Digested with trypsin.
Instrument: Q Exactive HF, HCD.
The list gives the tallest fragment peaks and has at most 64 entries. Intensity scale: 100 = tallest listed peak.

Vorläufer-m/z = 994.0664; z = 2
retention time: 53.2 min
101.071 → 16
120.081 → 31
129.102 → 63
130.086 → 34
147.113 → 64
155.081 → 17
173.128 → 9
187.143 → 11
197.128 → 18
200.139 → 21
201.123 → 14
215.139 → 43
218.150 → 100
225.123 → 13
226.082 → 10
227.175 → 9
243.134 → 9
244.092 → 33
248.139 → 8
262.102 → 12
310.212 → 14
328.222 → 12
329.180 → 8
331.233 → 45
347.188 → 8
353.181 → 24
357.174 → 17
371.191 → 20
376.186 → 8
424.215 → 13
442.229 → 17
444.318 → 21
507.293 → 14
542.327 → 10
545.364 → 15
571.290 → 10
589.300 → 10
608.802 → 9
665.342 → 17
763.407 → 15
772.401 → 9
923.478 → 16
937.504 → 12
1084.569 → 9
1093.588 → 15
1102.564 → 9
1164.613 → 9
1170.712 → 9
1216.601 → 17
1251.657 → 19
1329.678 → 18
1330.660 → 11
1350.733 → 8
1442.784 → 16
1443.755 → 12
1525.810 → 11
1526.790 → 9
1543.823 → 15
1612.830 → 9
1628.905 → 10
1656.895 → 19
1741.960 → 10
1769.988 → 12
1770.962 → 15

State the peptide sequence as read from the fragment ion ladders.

The uncharged mass of the precursor at m/z 994.0664 (2+) is 1986.118 Da.

The y ions, taken from the C-terminus, build up from water plus a proton (19.018):
y1 147.113: +128.095 = K
y2 218.150: +71.037 = A
y3 331.233: +113.083 = L/I
y4 444.318: +113.085 = L/I
y5 545.364: +101.046 = T
y ion 1170.712: +625.348 = unidentified residues
From the last y ion to the whole peptide (MH+): 816.41 = unidentified residues

b series, reading in from the N-terminus, initial value a proton (1.007):
b2 243.134: +242.127 = a gap that could be E + L/I, or K + N
b3 371.191: +128.057 = Q
b4 442.229: +71.038 = A
b5 589.300: +147.071 = F
b ion 1102.564: +513.264 = unidentified residues
b ion 1216.601: +114.037 = N
b ion 1329.678: +113.077 = L/I
b ion 1543.823: +214.145 = a gap that could be L/I + T
b ion 1656.895: +113.072 = L/I
b ion 1769.988: +113.093 = L/I
Subtract the last b ion from the whole peptide (MH+, less water): 199.13 = a gap that could be A + K

From b 589.300, y 1170.712 and the neutral mass: 228.12 = a gap that could be D + L/I, or E + V
From b 1102.564, y 1170.712 and the neutral mass: 285.14 = a gap that could be E + R, or V + W
From b 1329.678, y 545.364 and the neutral mass: 113.09 = L/I

These steps get as far as {242.127}QAF{228.12}{285.14}NLLTLLAK, leaving the gaps open. Mass does not tell L from I, so L stands for either.

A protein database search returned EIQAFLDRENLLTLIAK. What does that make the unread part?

EI weighs 242.127, for the gap of 242.127.
LD weighs 228.111, for the gap of 228.12.
RE weighs 285.144, for the gap of 285.14.
Whole peptide: calculated 1986.115 Da, measured 1986.118.

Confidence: 99%
Marked peaks:
| m/z | ion |
|---|---|
| 101.071 | immonium Q |
| 120.081 | immonium F |
| 129.102 | y1-H2O |
| 130.086 | y1-NH3 |
| 147.113 | y1 |
| 200.139 | y2-H2O |
| 201.123 | y2-NH3 |
| 215.139 | a2 |
| 218.150 | y2 |
| 225.123 | b2-H2O |
| 226.082 | int(EN-H2O) |
| 227.175 | int(LL) |
| 243.134 | b2 |
| 244.092 | int(EN) |
| 310.212 | int(LLT-H2O) |
| 328.222 | int(LLT) |
| 331.233 | y3 |
| 353.181 | b3-H2O |
| 357.174 | int(ENL) |
| 371.191 | b3 |
| 376.186 | int(FLD) |
| 424.215 | b4-H2O |
| 442.229 | b4 |
| 444.318 | y4 |
| 545.364 | y5 |
| 571.290 | b5-H2O |
| 589.300 | b5 |
| 608.802 | b10 2+ |
| 665.342 | b11 2+ |
| 763.407 | b13-H2O 2+ |
| 772.401 | b13 2+ |
| 1102.564 | b9 |
| 1170.712 | y10 |
| 1216.601 | b10 |
| 1329.678 | b11 |
| 1525.810 | b13-H2O |
| 1526.790 | b13-NH3 |
| 1543.823 | b13 |
| 1628.905 | a14 |
| 1656.895 | b14 |
| 1769.988 | b15 |